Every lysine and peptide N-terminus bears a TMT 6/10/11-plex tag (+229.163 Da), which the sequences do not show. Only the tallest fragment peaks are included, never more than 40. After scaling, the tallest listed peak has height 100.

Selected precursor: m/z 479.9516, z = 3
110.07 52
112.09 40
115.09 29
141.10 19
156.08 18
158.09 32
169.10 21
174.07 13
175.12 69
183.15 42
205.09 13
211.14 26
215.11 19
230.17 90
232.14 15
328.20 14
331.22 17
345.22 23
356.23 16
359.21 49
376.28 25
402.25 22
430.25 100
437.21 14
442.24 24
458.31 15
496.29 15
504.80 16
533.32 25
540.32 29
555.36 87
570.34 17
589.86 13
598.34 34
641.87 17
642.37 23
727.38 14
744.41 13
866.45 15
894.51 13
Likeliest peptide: EAPAERPILGR - 99%
Chemical formula: C60[13C]4H109N18[15N]O18
Theoretical neutral mass: 1436.8303 Da
Mass error: +1.9 ppm
From protein: Obg-like ATPase 1 (KIW84_014590, A0A9D5BN33)
Order taken from the database: P3-A4
What each peak is:
m/z 112.09: imm(R-17)
m/z 141.10: internal AP-28
m/z 158.09: y1-17
m/z 169.10: internal AP
m/z 175.12: y1
m/z 183.15: internal PI-28
m/z 211.14: internal PI
m/z 215.11: y2-17
m/z 230.17: whole tag
m/z 232.14: y2
m/z 328.20: y3-17
m/z 331.22: a1
m/z 345.22: y3
m/z 356.23: y6^2
m/z 359.21: b1
m/z 402.25: a2
m/z 430.25: b2
m/z 442.24: b6^2
m/z 458.31: y4
m/z 496.29: y9-17^2
m/z 504.80: y9^2
m/z 540.32: y10^2
m/z 555.36: y5
m/z 570.34: a4
m/z 598.34: b4
m/z 727.38: b5
m/z 866.45: b6-17
m/z 894.51: y8-17

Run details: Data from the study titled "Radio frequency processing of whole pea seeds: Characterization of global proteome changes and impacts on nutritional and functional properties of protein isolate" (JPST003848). The sample comes from Lathyrus oleraceus subsp. oleraceus. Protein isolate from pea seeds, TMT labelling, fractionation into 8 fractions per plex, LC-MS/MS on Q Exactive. Conditions of this sample: material: seed protein isolate. Enzyme: trypsin. The fragmentation method was HCD, and the measurements were made on Q Exactive.